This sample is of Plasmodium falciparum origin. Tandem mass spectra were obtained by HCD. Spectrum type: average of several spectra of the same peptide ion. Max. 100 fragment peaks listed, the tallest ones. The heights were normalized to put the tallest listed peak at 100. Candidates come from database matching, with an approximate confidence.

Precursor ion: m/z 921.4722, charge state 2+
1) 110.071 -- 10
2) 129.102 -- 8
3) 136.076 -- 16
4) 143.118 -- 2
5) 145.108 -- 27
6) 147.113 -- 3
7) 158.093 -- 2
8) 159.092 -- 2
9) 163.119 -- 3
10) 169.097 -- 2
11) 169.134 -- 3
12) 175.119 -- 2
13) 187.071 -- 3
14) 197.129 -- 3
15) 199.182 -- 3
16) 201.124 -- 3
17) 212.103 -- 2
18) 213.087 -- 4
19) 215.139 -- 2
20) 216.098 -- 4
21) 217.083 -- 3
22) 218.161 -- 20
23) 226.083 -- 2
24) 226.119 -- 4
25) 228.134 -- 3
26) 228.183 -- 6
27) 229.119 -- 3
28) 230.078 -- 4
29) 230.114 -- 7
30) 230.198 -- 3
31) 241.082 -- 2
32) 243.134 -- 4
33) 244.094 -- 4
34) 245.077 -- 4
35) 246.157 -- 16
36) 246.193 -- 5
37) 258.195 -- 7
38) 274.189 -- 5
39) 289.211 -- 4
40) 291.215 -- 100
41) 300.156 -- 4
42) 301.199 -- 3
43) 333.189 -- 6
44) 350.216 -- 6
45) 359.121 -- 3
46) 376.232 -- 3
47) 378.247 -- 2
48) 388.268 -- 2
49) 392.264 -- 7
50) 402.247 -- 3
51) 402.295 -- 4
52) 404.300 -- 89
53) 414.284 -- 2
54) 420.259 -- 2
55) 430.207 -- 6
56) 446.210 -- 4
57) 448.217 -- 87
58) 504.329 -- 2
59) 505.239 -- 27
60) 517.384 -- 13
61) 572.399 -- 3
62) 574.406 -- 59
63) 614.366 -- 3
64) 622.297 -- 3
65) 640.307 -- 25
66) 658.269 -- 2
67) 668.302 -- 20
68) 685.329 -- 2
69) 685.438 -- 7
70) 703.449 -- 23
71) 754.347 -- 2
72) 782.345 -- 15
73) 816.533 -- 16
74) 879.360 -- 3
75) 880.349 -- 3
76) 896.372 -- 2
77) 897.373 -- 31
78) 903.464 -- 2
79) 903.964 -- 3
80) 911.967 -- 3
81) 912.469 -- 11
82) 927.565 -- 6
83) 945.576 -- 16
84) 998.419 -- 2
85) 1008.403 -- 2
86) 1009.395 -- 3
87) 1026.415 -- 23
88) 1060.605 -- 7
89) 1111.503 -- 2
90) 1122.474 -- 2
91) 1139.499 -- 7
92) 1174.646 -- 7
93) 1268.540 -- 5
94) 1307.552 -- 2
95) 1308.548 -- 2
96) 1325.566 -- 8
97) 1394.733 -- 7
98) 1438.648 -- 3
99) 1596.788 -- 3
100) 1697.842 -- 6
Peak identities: y1 (291.215), y2 (404.300), y3 (517.384), y4 (574.406), y5 (703.449), y6 (816.533), y7 (945.576), y8 (1060.605), y9 (1174.646), y11 (1394.733), y13 (1596.788), b1 (246.157), b2 (333.189), b3 (448.217), b4 (505.239), b5 (668.302), b6 (782.345), b7 (897.373), b8 (1026.415), b9 (1139.499), b10 (1268.540), b11 (1325.566), b12 (1438.648), y1-NH3 (274.189), y5-H2O (685.438), y7-H2O (927.565), b3-H2O (430.207), b7-H2O (879.360), b7-NH3 (880.349), b8-H2O (1008.403), b8-NH3 (1009.395), b9-NH3 (1122.474), b11-H2O (1307.552), b11-NH3 (1308.548), a1 (218.161), a5 (640.307), a6 (754.347), a8 (998.419), a9 (1111.503), precursor-H2O++ (912.469), int(EG) (187.071), int(EL-CO) (215.139), int(DE-CO) (217.083), int(ND) (230.078), int(EL) (243.134), int(DE) (245.077), int(LEG) (300.156), int(NDE) (359.121), imm Y (136.076), tag ion (145.108)
Candidates:
1. [iTRAQ4plex]-TSDGYNDELEGILK[iTRAQ4plex] | very high, 99%
Theoretical neutral mass: 1840.9298 Da
From protein: P-type sodium-transporting ATPase4 (ATP4, A0A143ZZK9)
Residues the ladder does not order: none